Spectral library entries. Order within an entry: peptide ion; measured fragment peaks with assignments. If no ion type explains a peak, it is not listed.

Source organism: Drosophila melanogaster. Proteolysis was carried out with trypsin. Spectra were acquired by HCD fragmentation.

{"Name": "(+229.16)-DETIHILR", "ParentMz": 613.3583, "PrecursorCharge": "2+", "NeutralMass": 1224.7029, "x": [110.072, 112.087, 158.093, 175.119, 199.181, 223.155, 227.176, 230.170, 251.150, 271.177, 288.203, 345.197, 352.198, 364.234, 401.288, 446.246, 474.240, 521.320, 538.347, 547.293, 557.278, 575.288, 660.378, 670.362, 688.372, 797.432, 825.431, 881.520], "rel": [1000, 39, 80, 447, 73, 195, 44, 411, 189, 57, 84, 116, 39, 67, 35, 65, 184, 88, 52, 151, 80, 639, 118, 80, 584, 60, 69, 167], "assignment": ["immonium H", "immonium R-NH3", "y1-NH3", "y1", "internal-IL-CO", "internal-IH-CO", "internal-IL", "intact tag", "internal-IH", "y2-NH3", "y2", "b1", "internal-TIH", "internal-IHI", "y3", "a2", "b2", "y4-NH3", "y4", "a3", "b3-H2O", "b3", "a4", "b4-H2O", "b4", "a5", "b5", "y7"]}
Reliability: 0.99

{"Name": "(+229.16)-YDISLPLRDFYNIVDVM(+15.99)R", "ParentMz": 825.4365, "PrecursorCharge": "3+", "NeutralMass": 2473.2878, "x": [112.087, 120.081, 136.076, 158.093, 173.129, 175.119, 183.150, 201.124, 211.145, 229.119, 230.171, 357.225, 365.240, 393.233, 508.262, 621.346, 651.867, 690.368, 708.378, 804.106, 821.461, 863.956, 920.500, 961.513, 970.036, 1027.546, 1108.580, 1223.609], "rel": [131, 890, 847, 223, 95, 693, 153, 186, 205, 131, 1000, 560, 111, 99, 440, 140, 234, 138, 280, 870, 322, 528, 180, 96, 94, 620, 169, 135], "assignment": ["immonium R-NH3", "immonium F", "immonium Y", "y1-NH3", "internal-IS-CO", "y1", "internal-LP-CO", "internal-IS", "internal-LP", "internal-DI", "intact tag", "y3-CH4SO", "a1", "b1", "b2", "b3", "b9²⁺", "b4-H2O", "b4", "precursor-CH4SO³⁺", "b5", "b12²⁺", "b13²⁺", "b14-NH3²⁺", "b14²⁺", "b15²⁺", "y9-CH4SO", "y10-CH4SO"]}
Reliability: 0.99

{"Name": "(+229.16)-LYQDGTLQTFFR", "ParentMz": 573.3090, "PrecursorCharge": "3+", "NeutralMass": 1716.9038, "x": [120.081, 136.076, 158.093, 159.077, 175.119, 197.129, 215.140, 230.171, 305.161, 315.260, 322.188, 343.255, 448.243, 469.256, 478.325, 506.319, 570.306, 634.378, 680.353, 681.337, 698.363, 749.406, 806.428, 811.449, 879.477, 889.463, 907.477], "rel": [1000, 303, 153, 70, 401, 59, 59, 579, 118, 102, 70, 368, 55, 55, 82, 281, 185, 127, 96, 110, 250, 168, 149, 107, 114, 94, 90], "assignment": ["immonium F", "immonium Y", "y1-NH3", "internal-GT", "y1", "internal-TL-H2O", "internal-TL", "intact tag", "y2-NH3", "a1", "y2", "b1", "y7-NH3²⁺", "y3", "a2", "b2", "y4", "b3", "y5-H2O", "y5-NH3", "y5", "b4", "b5", "y6", "a6", "b6-H2O", "b6"]}
Reliability: 0.99

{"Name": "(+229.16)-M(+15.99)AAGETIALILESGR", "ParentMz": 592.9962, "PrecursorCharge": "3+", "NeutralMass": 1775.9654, "x": [158.093, 175.119, 216.099, 230.171, 319.174, 448.217, 519.282, 561.298, 641.349, 674.385, 705.346, 742.395, 787.469, 788.384, 806.395, 858.508, 990.513], "rel": [334, 787, 163, 1000, 125, 208, 218, 835, 202, 373, 374, 214, 301, 447, 546, 497, 166], "assignment": ["y1-NH3", "y1", "y4-NH3²⁺", "intact tag", "y3", "y4", "b3", "y5", "b5-CH4SO", "y6", "b5", "b6-CH4SO", "y7", "b6-H2O", "b6", "y8", "b8"]}
Reliability: 0.99